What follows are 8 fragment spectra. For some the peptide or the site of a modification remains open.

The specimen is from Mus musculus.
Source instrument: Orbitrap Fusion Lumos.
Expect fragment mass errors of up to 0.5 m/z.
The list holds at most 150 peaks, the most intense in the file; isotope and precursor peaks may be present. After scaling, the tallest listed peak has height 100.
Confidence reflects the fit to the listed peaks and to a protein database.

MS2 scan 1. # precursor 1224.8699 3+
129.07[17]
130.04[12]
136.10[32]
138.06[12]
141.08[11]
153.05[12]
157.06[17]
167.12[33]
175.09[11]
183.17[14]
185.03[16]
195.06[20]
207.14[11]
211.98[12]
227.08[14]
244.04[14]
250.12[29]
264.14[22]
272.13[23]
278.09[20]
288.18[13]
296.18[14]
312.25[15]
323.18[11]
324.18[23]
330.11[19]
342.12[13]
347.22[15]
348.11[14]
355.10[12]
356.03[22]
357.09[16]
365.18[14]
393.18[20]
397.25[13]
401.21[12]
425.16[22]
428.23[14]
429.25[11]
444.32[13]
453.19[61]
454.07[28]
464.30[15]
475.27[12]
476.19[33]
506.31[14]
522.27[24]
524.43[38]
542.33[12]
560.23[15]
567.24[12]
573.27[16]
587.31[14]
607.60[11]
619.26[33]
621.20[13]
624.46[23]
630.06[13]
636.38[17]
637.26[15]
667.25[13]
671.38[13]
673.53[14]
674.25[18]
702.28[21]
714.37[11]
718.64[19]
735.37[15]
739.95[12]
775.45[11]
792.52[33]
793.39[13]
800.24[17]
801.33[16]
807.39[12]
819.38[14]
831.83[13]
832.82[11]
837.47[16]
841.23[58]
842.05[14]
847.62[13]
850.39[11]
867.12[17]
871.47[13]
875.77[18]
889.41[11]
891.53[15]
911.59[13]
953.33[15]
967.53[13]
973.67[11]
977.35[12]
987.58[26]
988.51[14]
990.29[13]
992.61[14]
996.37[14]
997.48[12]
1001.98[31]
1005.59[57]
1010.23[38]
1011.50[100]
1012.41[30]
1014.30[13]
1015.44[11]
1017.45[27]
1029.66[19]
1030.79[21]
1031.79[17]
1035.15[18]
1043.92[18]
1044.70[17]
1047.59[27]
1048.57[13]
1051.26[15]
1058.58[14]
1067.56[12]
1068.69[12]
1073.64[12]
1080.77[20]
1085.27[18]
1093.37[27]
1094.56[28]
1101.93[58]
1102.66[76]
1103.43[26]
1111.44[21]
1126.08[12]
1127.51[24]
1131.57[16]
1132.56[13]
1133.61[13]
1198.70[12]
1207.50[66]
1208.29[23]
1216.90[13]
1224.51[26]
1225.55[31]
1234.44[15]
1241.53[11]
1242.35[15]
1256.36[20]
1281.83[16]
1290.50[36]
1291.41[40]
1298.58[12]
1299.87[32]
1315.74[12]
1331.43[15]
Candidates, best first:
  T[Phospho]PS[Phospho]PPEEPS[Phospho]PLPSPTAS[Phospho]PNHTLAPASPAPVRPR	70%
  TPS[Phospho]PPEEPS[Phospho]PLPS[Phospho]PTAS[Phospho]PNHTLAPASPAPVRPR	5%
  T[Phospho]PS[Phospho]PPEEPS[Phospho]PLPS[Phospho]PTASPNHTLAPASPAPVRPR	5%
  anything else	20%
The site of the modification is ambiguous.
Protein match: Amphiphysin (Amph, Q7TQF7); Organism: Mus musculus
Labelled peaks (top candidate): y21^2 or b19^2 1102.66, y23^2 or y24-H3PO4^2 1207.50, y16^2 841.23, y20-H3PO4^2 or y19^2 1010.23, y10^2 524.43, y7 792.52, y10 1047.59, y5 624.46, y2 272.13, y24^2 1256.36, b7-H3PO4 800.24, y3 428.23, y7 13C 793.39, y10 13C 1048.57, b8-H2O 977.35, y1 175.09

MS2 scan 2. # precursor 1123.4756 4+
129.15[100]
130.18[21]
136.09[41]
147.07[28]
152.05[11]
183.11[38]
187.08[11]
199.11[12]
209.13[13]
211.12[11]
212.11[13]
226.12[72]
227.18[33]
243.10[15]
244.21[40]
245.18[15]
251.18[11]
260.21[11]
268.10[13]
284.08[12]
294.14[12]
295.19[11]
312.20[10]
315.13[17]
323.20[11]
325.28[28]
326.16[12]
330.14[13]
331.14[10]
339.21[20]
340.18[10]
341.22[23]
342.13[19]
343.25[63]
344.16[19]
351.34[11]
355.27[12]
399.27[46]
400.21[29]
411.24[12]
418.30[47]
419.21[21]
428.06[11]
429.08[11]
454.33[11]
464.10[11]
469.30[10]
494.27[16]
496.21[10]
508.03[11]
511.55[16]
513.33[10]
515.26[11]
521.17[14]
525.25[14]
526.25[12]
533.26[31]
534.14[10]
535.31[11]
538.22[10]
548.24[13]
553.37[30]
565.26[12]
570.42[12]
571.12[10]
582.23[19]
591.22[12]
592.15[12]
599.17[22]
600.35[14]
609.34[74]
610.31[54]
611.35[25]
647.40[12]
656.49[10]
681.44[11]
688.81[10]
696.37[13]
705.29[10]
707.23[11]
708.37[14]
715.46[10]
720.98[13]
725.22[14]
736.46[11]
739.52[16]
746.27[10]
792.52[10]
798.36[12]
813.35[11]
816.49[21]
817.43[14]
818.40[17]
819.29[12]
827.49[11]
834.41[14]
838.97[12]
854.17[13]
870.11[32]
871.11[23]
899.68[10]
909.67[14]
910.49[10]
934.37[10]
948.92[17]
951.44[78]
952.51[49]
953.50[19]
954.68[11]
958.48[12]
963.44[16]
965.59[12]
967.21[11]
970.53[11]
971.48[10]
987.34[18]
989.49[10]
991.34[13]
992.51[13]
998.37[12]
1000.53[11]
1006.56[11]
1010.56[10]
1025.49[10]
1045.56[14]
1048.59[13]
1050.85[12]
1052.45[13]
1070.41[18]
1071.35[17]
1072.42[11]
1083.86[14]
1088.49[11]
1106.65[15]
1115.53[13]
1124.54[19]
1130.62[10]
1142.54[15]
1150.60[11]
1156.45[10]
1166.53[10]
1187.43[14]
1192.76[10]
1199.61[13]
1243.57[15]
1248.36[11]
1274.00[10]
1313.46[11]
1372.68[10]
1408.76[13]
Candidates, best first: no confident match

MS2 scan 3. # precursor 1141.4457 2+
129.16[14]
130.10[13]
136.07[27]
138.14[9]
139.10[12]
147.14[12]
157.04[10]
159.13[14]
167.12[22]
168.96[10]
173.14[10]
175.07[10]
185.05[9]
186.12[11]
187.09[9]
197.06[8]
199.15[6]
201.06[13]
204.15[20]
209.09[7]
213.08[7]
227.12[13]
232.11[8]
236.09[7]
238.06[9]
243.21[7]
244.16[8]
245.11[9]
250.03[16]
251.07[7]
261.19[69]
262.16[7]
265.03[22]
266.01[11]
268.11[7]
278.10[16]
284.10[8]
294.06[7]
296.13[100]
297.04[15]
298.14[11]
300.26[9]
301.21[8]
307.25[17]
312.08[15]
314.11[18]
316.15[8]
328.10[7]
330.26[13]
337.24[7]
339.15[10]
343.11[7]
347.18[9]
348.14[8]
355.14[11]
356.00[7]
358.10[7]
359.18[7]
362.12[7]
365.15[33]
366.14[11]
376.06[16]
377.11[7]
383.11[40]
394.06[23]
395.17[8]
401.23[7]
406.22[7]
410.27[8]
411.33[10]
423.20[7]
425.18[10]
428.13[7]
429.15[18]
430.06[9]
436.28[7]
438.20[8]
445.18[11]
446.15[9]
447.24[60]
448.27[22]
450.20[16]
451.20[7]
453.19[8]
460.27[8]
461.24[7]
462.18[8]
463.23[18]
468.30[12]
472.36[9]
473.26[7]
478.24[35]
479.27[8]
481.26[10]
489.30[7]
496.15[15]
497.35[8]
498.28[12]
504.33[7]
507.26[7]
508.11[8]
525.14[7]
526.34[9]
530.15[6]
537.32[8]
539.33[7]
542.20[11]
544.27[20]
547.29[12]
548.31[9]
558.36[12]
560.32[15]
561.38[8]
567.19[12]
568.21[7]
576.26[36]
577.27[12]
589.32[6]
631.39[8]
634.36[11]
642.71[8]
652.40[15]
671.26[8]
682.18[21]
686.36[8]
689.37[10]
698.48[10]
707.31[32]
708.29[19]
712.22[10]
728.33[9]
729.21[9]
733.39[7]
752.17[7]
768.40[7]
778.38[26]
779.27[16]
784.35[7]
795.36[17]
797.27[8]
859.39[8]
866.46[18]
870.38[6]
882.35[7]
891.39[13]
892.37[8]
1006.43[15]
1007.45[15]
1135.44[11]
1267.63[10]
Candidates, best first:
  SPES[Phospho]LSS[Phospho]PAMEDLAMEWGGK	35%
  S[Phospho]PESLSS[Phospho]PAMEDLAMEWGGK	35%
  S[Phospho]PESLS[Phospho]SPAMEDLAMEWGGK	15%
  SPES[Phospho]LS[Phospho]SPAMEDLAMEWGGK	10%
The site of the modification is ambiguous.
Protein match: Microtubule-associated protein 1A (Map1a, Q9QYR6); Organism: Mus musculus
Labelled peaks (top candidate): b3-H2O 296.13, y3 261.19, y4 447.24, b4-H3PO4 383.11, y5 576.26, y6 707.31, y7 778.38, b2-H2O 167.12, y4 13C 448.27, y2 204.15, y6 13C 708.29, b3 314.11, y7 13C 779.27, y9 1006.43, b5-H3PO4 496.15, imm. W 159.13, y8 891.39, y1 147.14, y5 13C 577.27, y2-H2O 186.12, y10 1135.44, a2 157.04, b4 481.26, b2 185.05, y3-NH3 244.16, y8 13C 892.37, a4 453.19, y3-H2O 243.21

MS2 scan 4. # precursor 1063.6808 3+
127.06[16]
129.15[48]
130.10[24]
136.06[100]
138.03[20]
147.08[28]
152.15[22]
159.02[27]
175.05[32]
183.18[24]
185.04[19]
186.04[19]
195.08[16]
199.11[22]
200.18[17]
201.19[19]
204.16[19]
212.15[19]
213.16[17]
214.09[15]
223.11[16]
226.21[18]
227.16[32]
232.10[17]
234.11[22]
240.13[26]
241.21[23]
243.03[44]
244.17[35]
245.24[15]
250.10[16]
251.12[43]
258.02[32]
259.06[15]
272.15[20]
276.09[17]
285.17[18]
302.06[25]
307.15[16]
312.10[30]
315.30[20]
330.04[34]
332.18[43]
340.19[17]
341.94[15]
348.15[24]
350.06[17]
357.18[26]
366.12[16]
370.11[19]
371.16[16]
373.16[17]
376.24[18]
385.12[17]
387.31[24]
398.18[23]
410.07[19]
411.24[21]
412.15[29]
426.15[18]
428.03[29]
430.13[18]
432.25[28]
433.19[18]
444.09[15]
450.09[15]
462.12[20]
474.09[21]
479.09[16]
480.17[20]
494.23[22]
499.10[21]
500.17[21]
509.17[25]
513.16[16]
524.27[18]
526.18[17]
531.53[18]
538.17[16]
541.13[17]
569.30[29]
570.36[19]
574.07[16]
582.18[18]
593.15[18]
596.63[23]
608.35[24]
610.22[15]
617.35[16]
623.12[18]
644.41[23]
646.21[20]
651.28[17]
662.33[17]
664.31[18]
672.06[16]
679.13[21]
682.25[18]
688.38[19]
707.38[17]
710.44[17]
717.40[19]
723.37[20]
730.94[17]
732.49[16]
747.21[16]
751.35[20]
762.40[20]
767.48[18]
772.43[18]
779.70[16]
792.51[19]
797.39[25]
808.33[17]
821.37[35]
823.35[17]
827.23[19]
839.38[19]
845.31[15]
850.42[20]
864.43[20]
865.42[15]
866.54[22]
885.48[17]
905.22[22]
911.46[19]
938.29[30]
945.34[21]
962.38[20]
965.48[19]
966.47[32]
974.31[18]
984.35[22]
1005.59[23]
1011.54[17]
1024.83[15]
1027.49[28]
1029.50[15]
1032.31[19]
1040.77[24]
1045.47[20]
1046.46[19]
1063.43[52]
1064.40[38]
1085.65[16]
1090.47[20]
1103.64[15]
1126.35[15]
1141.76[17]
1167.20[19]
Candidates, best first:
  LHNENAEMDS[Phospho]DSS[Phospho]S[Phospho]S[Phospho]GT[Phospho]ETDLHGSLR	20%
  LHNENAEMDSDS[Phospho]S[Phospho]S[Phospho]S[Phospho]GT[Phospho]ETDLHGSLR	15%
  LHNENAEMDS[Phospho]DS[Phospho]SS[Phospho]S[Phospho]GT[Phospho]ETDLHGSLR	15%
  LHNENAEMDS[Phospho]DS[Phospho]S[Phospho]S[Phospho]S[Phospho]GTETDLHGSLR	10%
  anything else	40%
The site of the modification is ambiguous.
Labelled peaks (top candidate): b2 251.12, y1 175.05, y5 569.30, y4 432.25, y9 1027.49, y3-H2O 357.18, y7 797.39, b3-NH3 348.15, b5 608.35, b4 494.23, b7 808.33, a2 223.11

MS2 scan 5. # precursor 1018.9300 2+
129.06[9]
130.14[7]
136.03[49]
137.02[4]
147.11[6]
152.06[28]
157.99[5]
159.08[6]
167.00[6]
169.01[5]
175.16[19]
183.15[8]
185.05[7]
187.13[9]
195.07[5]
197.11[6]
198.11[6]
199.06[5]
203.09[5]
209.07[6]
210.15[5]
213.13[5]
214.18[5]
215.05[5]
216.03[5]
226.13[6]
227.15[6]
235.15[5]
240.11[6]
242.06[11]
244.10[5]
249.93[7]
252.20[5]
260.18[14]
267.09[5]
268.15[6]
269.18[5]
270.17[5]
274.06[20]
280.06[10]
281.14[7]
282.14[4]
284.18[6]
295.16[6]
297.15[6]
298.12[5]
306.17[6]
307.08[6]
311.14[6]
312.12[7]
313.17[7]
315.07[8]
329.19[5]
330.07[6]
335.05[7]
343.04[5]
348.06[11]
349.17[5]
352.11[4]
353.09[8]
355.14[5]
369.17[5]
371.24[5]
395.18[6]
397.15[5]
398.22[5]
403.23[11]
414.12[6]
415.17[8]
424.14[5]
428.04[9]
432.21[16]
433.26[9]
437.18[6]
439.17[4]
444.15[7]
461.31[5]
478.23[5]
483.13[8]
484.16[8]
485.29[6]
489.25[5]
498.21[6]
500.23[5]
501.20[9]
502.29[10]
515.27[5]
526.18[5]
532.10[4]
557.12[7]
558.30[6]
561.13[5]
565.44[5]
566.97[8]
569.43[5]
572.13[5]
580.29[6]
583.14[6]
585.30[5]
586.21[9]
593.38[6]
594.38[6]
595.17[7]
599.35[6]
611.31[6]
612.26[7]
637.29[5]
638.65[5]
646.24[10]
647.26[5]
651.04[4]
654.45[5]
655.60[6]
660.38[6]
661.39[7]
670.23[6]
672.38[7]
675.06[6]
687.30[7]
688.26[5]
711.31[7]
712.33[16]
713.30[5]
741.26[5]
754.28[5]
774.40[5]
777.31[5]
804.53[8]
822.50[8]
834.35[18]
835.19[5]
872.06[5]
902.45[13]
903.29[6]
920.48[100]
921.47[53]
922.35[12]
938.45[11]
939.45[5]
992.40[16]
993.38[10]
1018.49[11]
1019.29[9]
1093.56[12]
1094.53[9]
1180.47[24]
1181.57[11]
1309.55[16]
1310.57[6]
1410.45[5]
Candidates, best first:
  SATLS[Phospho]STESTASGMQDEVR	45%
  SATLSS[Phospho]TESTASGMQDEVR	35%
  SATLSST[Phospho]ESTASGMQDEVR	15%
The site of the modification is ambiguous.
Protein match: A-kinase anchor protein 12 (Akap12, Q9WTQ5); Organism: Mus musculus
Labelled peaks (top candidate): y11 1180.47, y2 274.06, y1 175.16, y7 834.35, y12 1309.55, y9 992.40, b3 260.18, y10 1093.56, b3-H2O 242.06, y3 403.23, y11 13C 1181.57, y5 646.24, y9 13C 993.38, y4-NH3 501.20, y10 13C 1094.53, y12 13C 1310.57, b2 159.08, b4-H2O 355.14, y4-H2O 500.23, y5 13C 647.26, y6 777.31, y7 13C 835.19

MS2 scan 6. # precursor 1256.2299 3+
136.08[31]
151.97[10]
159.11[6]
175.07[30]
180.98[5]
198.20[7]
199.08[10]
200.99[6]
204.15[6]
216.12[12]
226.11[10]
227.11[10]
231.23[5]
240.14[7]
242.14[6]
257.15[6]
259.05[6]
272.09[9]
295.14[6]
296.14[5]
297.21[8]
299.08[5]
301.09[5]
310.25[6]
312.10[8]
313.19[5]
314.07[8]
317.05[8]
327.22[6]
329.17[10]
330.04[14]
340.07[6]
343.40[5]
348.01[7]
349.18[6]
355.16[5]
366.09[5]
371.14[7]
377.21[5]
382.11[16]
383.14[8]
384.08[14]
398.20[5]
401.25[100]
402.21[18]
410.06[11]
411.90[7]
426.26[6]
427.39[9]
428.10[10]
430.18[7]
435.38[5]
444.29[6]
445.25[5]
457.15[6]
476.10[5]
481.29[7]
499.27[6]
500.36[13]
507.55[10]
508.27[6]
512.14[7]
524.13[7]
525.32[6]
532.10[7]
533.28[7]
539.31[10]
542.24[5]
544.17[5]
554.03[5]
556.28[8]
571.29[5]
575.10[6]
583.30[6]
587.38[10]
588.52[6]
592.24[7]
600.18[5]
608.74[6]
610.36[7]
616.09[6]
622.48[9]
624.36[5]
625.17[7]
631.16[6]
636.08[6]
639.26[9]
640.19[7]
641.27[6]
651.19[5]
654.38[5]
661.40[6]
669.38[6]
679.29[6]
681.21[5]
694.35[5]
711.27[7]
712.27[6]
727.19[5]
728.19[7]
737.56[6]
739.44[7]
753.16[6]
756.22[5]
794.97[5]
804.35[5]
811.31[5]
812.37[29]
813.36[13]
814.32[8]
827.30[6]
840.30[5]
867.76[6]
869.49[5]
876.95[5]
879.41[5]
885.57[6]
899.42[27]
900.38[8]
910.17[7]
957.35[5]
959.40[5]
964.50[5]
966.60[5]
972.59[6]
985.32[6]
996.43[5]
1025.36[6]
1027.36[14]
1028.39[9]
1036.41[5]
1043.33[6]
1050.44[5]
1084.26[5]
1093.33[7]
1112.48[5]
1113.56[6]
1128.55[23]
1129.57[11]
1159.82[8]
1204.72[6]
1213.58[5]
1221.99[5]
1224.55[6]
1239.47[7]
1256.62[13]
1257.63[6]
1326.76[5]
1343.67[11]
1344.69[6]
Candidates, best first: unknown

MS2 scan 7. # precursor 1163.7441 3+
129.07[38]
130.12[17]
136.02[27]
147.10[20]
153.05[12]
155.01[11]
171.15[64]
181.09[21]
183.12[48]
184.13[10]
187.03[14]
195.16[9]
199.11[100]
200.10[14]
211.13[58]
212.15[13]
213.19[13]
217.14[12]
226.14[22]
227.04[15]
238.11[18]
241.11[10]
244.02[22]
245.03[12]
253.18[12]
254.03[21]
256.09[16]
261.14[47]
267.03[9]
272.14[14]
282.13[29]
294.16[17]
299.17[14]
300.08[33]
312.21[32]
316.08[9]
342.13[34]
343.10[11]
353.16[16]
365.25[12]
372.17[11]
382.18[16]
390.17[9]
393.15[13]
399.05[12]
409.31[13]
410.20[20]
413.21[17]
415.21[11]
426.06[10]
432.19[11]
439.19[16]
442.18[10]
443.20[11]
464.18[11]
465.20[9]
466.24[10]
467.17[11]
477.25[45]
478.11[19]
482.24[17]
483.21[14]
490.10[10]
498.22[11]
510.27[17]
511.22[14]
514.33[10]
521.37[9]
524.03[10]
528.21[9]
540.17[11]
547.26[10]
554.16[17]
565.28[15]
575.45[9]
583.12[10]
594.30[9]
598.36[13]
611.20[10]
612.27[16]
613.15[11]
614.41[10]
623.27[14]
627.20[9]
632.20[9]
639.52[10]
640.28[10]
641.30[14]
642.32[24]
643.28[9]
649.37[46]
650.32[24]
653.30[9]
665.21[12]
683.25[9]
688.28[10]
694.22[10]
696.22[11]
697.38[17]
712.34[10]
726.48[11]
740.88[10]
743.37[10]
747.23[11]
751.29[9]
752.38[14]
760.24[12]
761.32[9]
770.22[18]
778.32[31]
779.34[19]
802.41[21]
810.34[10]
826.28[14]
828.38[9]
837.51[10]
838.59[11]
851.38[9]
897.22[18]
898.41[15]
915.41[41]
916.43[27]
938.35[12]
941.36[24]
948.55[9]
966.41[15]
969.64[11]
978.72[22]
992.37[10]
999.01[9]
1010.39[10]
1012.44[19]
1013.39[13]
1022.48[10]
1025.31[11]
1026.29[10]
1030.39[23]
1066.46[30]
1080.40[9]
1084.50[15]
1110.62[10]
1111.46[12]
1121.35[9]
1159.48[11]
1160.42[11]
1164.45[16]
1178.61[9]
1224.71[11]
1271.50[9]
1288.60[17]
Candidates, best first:
  TPTPLMANDS[Phospho]TET[Phospho]S[Phospho]EAGEEEEDHEGDSENK	40%
  TPTPLMANDST[Phospho]ET[Phospho]S[Phospho]EAGEEEEDHEGDSENK	20%
  TPTPLMANDS[Phospho]T[Phospho]ETS[Phospho]EAGEEEEDHEGDSENK	20%
  TPTPLMANDS[Phospho]T[Phospho]ET[Phospho]SEAGEEEEDHEGDSENK	15%
The site of the modification is ambiguous.
Protein match: Synaptic vesicle membrane protein VAT-1 homolog-like (Vat1l, Q80TB8); Organism: Mus musculus
Labelled peaks (top candidate): b2 199.11, a2 171.15, y2 261.14, y6 649.37, y4 477.25, y8 915.41, y1-H2O 129.07, b3 300.08, y7 778.32, b3-H2O 282.13, y8 13C 916.43, b9 941.36, y6 13C 650.32, y9 1030.39, b2-H2O 181.09, y1 147.10, y9-H2O 1012.44, y7 13C 779.34, y4 13C 478.11, b5 510.27, a3 272.14, b6 641.30, b11-H3PO4 1111.46, y10 1159.48, y3-H2O 372.17, b7 712.34, y11-NH3 1271.50, y6-NH3 632.20, y3 390.17

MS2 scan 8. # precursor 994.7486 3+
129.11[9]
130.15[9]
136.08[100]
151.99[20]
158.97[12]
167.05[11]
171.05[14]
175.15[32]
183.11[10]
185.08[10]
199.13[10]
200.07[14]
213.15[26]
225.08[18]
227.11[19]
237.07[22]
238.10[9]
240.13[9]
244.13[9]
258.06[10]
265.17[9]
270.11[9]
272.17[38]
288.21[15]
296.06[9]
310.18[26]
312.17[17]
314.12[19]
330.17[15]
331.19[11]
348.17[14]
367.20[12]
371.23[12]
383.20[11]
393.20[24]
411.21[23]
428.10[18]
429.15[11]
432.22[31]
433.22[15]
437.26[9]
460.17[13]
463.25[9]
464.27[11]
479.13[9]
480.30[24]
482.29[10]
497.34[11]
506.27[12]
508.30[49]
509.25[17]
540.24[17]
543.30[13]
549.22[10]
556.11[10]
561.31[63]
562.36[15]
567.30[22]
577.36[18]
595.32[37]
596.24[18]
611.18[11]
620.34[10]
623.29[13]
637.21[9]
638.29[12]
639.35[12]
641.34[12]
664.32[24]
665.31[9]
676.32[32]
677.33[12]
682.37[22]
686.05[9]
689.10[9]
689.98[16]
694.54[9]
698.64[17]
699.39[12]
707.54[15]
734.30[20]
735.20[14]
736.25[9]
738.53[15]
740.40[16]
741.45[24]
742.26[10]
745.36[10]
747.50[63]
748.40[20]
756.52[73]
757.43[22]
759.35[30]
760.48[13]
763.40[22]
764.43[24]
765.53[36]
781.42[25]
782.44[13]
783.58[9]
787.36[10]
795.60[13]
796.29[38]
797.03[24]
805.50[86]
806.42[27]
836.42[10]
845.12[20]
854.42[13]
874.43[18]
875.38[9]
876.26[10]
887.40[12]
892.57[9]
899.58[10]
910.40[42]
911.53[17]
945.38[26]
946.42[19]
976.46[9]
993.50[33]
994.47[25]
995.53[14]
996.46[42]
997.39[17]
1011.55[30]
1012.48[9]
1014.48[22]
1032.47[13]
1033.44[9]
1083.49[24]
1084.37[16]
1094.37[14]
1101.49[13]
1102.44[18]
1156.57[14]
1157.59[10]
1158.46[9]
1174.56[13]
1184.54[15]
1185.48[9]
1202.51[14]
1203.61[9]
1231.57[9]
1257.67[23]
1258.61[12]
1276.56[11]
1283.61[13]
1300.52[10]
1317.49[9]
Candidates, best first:
  SALVHSSVETYTPPDTS[Phospho]SAS[Phospho]EDEGSLR	50%
  SALVHSSVETYTPPDT[Phospho]SSAS[Phospho]EDEGSLR	25%
  SALVHSSVETYTPPDTSS[Phospho]AS[Phospho]EDEGSLR	10%
  SALVHSSVETYTPPDTS[Phospho]S[Phospho]ASEDEGSLR	5%
The site of the modification is ambiguous.
Protein match: Disco-interacting protein 2 homolog A (Dip2a, Q8BWT5); Organism: Mus musculus
Labelled peaks (top candidate): imm. Y 136.08, y7 or y15-H3PO4^2 805.50, y5 561.31, b5 508.30, b9 910.40, b3 272.17, b6 595.32, y6 676.32, y1 175.15, y4 432.22, b10 1011.55, b8 781.42, b7-H2O 664.32, b8-H2O 763.40, b7 682.37, b6-H2O 577.36, b6 13C 596.24, y8-H3PO4 874.43, b5 13C 509.25, b9 13C 911.53, y5 13C 562.36, y2 288.21, b11-H2O 1156.57, y10-H3PO4 1032.47, y5-H2O 543.30, y19^2 1101.49, y15^2 854.42, b11 1174.56, b8 13C 782.44, b4 371.23, b10^2 506.27, y6 13C 677.33, y7-H2O 787.36, b11-H2O 13C 1157.59, y12-H3PO4 1300.52, b10 13C 1012.48, a3 244.13, y10-H3PO4 13C 1033.44, y8-H3PO4 13C 875.38, b7-H2O 13C 665.31